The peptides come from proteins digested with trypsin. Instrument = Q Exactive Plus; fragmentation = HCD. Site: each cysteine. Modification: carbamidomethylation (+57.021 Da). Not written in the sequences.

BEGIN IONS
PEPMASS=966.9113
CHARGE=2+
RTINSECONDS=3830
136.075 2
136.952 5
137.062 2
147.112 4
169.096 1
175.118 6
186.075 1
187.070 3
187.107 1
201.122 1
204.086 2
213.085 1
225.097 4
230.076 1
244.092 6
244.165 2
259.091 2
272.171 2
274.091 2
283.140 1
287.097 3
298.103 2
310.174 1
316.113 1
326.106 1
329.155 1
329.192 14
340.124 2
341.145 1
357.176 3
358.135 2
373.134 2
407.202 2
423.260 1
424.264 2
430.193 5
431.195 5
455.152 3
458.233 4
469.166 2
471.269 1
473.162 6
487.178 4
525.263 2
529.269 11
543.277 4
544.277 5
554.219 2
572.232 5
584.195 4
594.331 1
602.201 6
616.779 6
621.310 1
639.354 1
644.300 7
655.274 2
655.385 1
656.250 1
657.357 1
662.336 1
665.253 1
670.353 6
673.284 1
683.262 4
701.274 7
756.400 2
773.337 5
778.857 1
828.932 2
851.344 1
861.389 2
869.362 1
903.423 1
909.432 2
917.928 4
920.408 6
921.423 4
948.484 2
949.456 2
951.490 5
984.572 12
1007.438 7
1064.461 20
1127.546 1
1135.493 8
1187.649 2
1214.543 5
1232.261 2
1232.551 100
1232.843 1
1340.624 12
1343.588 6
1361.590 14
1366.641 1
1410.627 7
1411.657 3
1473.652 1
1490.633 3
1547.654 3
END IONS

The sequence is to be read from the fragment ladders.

A precursor at m/z 966.9113 with charge 2+ means a neutral mass of 1931.808 Da.

y ladder, read from the C-terminal end, beginning with water plus a proton (19.018):
y1 175.118: +156.100 = R
y2 272.171: +97.053 = P
y3 329.192: +57.021 = G
y4 458.233: +129.041 = E
y5 529.269: +71.036 = A
y6 644.300: +115.031 = D
y7 773.337: +129.037 = E
y8 920.408: +147.071 = F
y9 1007.438: +87.030 = S
y10 1064.461: +57.023 = G
y11 1135.493: +71.032 = A
y12 1232.551: +97.058 = P
y13 1361.590: +129.039 = E
y14 1490.633: +129.043 = E
y15 1547.654: +57.021 = G
Last y ion to whole peptide (MH+): 385.16 = an unresolved gap

b ladder, starting at 1.007 for a proton, read from the N-terminus:
b(n) 572.232: +571.225 = an unresolved gap
b(n) 701.274: +129.042 = E
b(n) 869.362: +168.088 = a gap consistent with A + P

These singly charged ions give only part of the sequence: (385.16 Da)GEEPAGSFEDAEGPR.

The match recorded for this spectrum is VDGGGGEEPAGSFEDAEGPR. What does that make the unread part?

- VDGGG: calculated 385.160, observed 385.16
Calculated mass 1931.813 Da; observed 1931.808 Da.

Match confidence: very strong, 99%
Annotated peaks: 169.096 [internal PA], 175.118 [y1], 187.070 [internal GE], 187.107 [a2], 230.076 [internal DGG], 244.092 [internal GGE], 259.091 [internal EE], 272.171 [y2], 287.097 [internal DGGG], 298.103 [internal GEE-H2O], 316.113 [internal GEE], 329.192 [y3], 373.134 [internal GGEE], 458.233 [y4], 529.269 [y5], 554.219 [b7-H2O], 572.232 [b7], 616.779 [y12 2+], 644.300 [y6], 683.262 [b8-H2O], 701.274 [b8], 773.337 [y7], 851.344 [b10-H2O], 869.362 [b10], 920.408 [y8], 1007.438 [y9], 1064.461 [y10], 1135.493 [y11], 1214.543 [y12-H2O], 1232.551 [y12], 1343.588 [y13-H2O], 1361.590 [y13], 1490.633 [y14], 1547.654 [y15]